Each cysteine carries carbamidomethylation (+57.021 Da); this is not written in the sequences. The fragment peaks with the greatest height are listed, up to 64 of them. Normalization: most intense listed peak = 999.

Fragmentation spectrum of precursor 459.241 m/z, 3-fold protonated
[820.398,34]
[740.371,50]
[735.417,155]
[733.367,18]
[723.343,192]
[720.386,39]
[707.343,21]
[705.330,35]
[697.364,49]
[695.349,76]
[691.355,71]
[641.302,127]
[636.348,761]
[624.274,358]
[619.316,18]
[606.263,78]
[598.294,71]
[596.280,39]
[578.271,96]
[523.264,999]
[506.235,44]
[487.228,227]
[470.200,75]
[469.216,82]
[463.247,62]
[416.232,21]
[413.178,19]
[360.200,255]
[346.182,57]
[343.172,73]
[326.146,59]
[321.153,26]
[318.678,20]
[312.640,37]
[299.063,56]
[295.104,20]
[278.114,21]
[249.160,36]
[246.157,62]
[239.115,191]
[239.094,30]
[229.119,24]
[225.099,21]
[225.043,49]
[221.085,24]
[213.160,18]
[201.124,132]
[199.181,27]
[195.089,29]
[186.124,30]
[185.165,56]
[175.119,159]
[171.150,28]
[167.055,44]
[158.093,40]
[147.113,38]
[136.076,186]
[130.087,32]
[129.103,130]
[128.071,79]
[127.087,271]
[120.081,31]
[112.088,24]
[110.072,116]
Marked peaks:
mz,ion
110.072,imm H
112.088,imm R-NH3
136.076,imm Y
158.093,y1-NH3
175.119,y1
185.165,internal VL-CO
213.160,internal VL
225.099,internal HS
239.115,b2
246.157,y2
278.114,internal YN
312.640,b6-NH3(2+)
318.678,y5(2+)
321.153,b6(2+)
326.146,b3
343.172,y3-NH3
360.200,y3
413.178,b4
470.200,b5
506.235,y4-NH3
523.264,y4
619.316,y5-NH3
624.274,b6-NH3
636.348,y5
641.302,b6
723.343,b7-NH3
735.417,y6
740.371,b7
Plausible peptides:
  THSSGK[Carbamyl]VLYNAR (prob. 90%)
Modifications: carbamylation on K6 | Elemental formula: C58H94N20O19 | Backbone bonds with an ion: 10 of 11 | Measured neutral mass: 1374.701 Da

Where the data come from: Species: Enterobacter cloacae. Experimental condition: strain: ATCC 23355; material: cell lysate; extract: streptavidin enrichment of click-labelled proteins. For digestion, trypsin was used. MS/MS acquired on Q Exactive Plus. Processing: isotope clusters collapsed and converted to charge 1; other peaks left as measured.